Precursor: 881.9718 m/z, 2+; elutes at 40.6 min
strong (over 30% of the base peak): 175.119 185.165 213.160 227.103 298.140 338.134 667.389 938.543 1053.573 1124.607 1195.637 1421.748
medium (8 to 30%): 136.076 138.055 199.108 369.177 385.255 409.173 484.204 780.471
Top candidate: LVEPEAADGTLPGQPIR [99%]
Chemical formula: C77H127N21O26 | Calculated monoisotopic mass: 1761.9261 Da | Precursor error: +1.7 ppm | Bond coverage: 10 of 16 | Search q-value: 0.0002 | Source protein: Interferon regulatory factor 3 (IRF3, F7CTT2) | Protein's organism: Equus caballus | Residues the ladder does not order: L1-V2, P4-E5, G9-T10, P12-Q14, P15-I16
What each peak is: y1 at 175.12, a2 at 185.17, internal EP-CO at 199.11, b2 at 213.16, internal EP at 227.10, internal PEA at 298.14, internal PEAA at 369.18, y3 at 385.26, internal PEAAD at 484.20, y6 at 667.39, y7 at 780.47, y9 at 938.54, y10 at 1053.57, y11 at 1124.61, y12 at 1195.64, y14 at 1421.75

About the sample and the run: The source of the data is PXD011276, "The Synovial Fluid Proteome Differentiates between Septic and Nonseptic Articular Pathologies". The origin of the sample is Equus caballus. Experimental condition: material: synovial fluid; health: healthy; collection: post mortem, abattoir; extract: ProteoMiner low-abundance protein enrichment, on-bead tryptic digest. Digestion was done with trypsin. Acquired on Q Exactive.